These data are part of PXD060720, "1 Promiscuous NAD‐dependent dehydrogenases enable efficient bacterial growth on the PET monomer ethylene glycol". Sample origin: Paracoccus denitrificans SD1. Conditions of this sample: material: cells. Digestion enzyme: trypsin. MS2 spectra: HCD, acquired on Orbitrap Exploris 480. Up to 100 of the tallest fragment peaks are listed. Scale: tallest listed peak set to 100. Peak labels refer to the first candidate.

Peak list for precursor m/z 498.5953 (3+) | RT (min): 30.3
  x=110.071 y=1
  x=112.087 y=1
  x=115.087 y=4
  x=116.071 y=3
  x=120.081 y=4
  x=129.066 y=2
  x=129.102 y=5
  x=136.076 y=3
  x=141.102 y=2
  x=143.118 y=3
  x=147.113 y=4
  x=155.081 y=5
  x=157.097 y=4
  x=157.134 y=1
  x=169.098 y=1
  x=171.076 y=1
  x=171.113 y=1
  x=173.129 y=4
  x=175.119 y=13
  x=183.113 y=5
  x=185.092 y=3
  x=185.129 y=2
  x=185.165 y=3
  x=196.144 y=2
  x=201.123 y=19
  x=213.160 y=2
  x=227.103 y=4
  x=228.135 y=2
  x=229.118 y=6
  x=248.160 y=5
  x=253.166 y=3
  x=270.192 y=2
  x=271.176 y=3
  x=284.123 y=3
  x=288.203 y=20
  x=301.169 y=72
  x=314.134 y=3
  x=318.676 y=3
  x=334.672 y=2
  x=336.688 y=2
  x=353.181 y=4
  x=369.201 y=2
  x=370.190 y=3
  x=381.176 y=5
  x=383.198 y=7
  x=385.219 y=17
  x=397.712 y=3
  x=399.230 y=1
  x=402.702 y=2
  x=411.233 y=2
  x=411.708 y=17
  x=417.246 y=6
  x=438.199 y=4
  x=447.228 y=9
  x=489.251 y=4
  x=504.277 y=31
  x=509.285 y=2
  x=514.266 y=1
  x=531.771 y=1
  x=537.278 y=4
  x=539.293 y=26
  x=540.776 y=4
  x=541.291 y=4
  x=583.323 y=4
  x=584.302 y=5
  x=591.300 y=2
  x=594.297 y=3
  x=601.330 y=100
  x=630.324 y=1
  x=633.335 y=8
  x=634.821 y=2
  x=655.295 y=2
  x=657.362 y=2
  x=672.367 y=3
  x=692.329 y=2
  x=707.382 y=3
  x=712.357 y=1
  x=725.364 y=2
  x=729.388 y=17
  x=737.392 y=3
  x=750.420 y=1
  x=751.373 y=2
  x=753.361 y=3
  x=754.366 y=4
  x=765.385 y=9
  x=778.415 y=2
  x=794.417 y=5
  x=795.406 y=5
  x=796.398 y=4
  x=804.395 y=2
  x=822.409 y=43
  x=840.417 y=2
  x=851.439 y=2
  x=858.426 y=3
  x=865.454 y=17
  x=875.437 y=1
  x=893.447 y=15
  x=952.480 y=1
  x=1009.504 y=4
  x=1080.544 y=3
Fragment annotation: 112.087 -> imm(R-NH3), 129.066 -> internal GA, 141.102 -> internal AP-CO, 155.081 -> internal PG, 157.097 -> internal PS-CO, 169.098 -> internal AP, 175.119 -> y1, 185.092 -> internal PS, 201.123 -> a2, 227.103 -> internal PE, 229.118 -> b2, 270.192 -> y2-H2O, 271.176 -> y2-NH3, 284.123 -> internal GPE, 288.203 -> y2, 301.169 -> y5^2, 314.134 -> internal PSE, 318.676 -> b6^2, 336.688 -> y6^2, 381.176 -> internal PGPE, 383.198 -> b7^2, 385.219 -> b3, 402.702 -> b8-H2O^2, 411.708 -> b8^2, 417.246 -> y3, 438.199 -> internal PGPEG, 447.228 -> b9^2, 504.277 -> y4, 539.293 -> b5, 583.323 -> y5-H2O, 584.302 -> y5-NH3, 601.330 -> y5, 633.335 -> y12^2, 672.367 -> y6, 712.357 -> y7-NH3, 729.388 -> y7, 737.392 -> a7, 765.385 -> b7, 794.417 -> a8, 804.395 -> b8-H2O, 822.409 -> b8, 840.417 -> y8-H2O, 858.426 -> y8, 865.454 -> a9, 875.437 -> b9-H2O, 893.447 -> b9
Match: DLRPGPEGAPSEIR
Conf.: 99%
Modifications: none; Elemental formula: C63H104N20O22; Precursor mass error: +0.4 ppm; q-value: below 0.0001; Source protein: NADH-quinone oxidoreductase chain 3 (nqo3, P29915); Measured neutral mass: 1492.764 Da